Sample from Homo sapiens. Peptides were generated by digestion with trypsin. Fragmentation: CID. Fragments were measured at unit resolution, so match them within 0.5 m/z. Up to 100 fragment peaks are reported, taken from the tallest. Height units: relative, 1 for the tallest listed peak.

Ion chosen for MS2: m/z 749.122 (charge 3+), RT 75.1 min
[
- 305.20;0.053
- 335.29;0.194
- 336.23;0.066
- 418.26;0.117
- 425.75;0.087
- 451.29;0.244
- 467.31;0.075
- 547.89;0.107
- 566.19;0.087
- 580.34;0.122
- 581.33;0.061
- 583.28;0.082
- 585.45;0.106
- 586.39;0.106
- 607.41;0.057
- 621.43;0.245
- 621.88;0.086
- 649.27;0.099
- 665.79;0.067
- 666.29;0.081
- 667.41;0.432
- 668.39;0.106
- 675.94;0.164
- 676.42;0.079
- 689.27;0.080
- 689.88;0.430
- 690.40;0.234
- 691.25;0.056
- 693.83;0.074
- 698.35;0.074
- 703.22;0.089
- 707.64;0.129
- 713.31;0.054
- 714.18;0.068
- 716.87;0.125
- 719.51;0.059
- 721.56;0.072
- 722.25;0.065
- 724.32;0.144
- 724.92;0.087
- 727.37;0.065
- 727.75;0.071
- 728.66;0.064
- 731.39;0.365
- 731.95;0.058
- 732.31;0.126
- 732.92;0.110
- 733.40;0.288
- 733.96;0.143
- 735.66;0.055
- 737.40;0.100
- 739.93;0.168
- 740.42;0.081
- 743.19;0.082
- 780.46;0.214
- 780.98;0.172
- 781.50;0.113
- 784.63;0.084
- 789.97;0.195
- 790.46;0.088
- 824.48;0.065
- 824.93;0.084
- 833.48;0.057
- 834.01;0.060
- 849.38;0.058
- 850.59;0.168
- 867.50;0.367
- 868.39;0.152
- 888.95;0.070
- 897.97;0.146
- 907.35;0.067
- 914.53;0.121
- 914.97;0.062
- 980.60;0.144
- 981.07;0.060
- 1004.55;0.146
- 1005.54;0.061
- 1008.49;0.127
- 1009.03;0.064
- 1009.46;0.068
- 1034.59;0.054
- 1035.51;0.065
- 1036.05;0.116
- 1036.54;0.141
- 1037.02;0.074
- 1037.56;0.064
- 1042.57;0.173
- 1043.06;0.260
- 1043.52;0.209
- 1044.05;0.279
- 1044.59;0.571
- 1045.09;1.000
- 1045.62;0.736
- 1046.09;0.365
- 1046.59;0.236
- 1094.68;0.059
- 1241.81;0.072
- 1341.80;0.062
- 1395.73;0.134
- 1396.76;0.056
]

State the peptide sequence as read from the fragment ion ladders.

Precursor m/z = 749.122, charge = 3+, neutral mass = 2244.344 Da.

The y ladder begins at 19.018 (water plus a proton) and is read from the C-terminus:
y1 451.29: +432.27 = K(+304.21)
y2 580.34: +129.05 = E
y3 667.41: +87.07 = S
y4 780.46: +113.05 = L/I
y5 867.50: +87.04 = S
y6 1004.55: +137.05 = H
y? 1395.73: +391.18 = an open gap
Interval from the last y ion to the full peptide (MH+): 849.62 = a gap that may be K(+304.21) + L/I, after taking off the terminal +304.21 (this step gives no order)

b series, read from the N-terminus, beginning at a proton (1.007):
b1 418.26: +417.25 = L/I with the terminal +304.21
b2 850.59: +432.33 = K(+304.21)
b4 1094.68: +244.09 = a gap that may be D + E, or F + P, or L/I + M, or M(+15.99) + P (this step gives no order)
b5 1241.81: +147.13 = F

Sequence with mass gaps: (tmtpro)-LK(tmtpro)(244.09 Da)FHSLSEK(tmtpro). Any L could be I.

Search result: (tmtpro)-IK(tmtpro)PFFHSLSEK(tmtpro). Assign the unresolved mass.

PF weighs 244.121, for the gap of 244.09.
The peptide's calculated mass is 2244.345 Da.

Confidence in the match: 0.99
Fragment assignments:
667.41 y(3)
689.88 b(6)^2+
867.50 y(5)
733.40 b(7)^2+
621.43 b(5)^2+
451.29 y(1)
780.46 y(4)
789.97 b(8)^2+
780.98 b(8)-H2O^2+
850.59 b(2)
868.39 y(5) M+1
897.97 b(10)^2+
1004.55 y(6)
1395.73 y(9)
580.34 y(2)
914.53 y(10)^2+
418.26 b(1)
547.89 b(4)^2+
668.39 y(3) M+1
743.19 p-H2O^3+
698.35 y(9)^2+
1241.81 b(5)
824.48 b(9)-H2O^2+
1005.54 y(6) M+1
581.33 y(2) M+1
1094.68 b(4)
1396.76 y(9) M+1